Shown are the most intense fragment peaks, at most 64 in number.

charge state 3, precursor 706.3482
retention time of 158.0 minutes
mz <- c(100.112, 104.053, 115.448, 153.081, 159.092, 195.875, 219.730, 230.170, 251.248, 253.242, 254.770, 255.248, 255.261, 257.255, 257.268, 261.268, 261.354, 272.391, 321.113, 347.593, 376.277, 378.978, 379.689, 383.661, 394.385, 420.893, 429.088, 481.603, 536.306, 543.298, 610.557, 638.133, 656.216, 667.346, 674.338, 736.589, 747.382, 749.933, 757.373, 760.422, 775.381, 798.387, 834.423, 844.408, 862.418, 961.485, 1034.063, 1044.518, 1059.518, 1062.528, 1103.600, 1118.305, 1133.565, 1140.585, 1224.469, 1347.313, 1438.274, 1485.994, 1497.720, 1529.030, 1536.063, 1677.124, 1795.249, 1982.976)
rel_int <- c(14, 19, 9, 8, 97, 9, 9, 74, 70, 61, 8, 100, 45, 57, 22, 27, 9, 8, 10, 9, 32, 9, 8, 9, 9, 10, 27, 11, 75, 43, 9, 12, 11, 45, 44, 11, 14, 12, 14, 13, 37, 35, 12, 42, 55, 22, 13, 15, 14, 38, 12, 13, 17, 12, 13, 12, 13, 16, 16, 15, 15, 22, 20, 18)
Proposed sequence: [TMT6plex]-PSEMTSVTAWMMC[Carbamidomethyl]K[TMT6plex]
Confidence in the match: 99%
Calculated mass: 2116.0231 Da | Protein: Aldehyde dehydrogenase 8 family, member A1 (A0A3Q2C7C0) | Protein's organism: Cyprinodon variegatus | Measured neutral mass: 2116.023 Da
Fragment matches: 376.28 y1, 536.31 y2, 667.35 y3, 798.39 y4, 543.30 b3, 674.34 b4, 775.38 b5, 862.42 b6, 961.49 b7, 1062.53 b8, 1133.57 b9, 757.37 b5-H2O, 844.41 b6-H2O, 1044.52 b8-H2O, 834.42 a6, 104.05 immonium M, 159.09 immonium W, 230.17 intact tag

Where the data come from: The sample was taken from Cyprinodon variegatus. Recorded for this sample: run type: fraction series; material: liver; sex: male; TMT mix: 5 ethinyl estradiol 100 ng/L pools and 5 solvent control (DMSO) pools; time: 7 days exposure. The digesting enzyme was trypsin. Acquisition was done on LTQ Orbitrap Elite.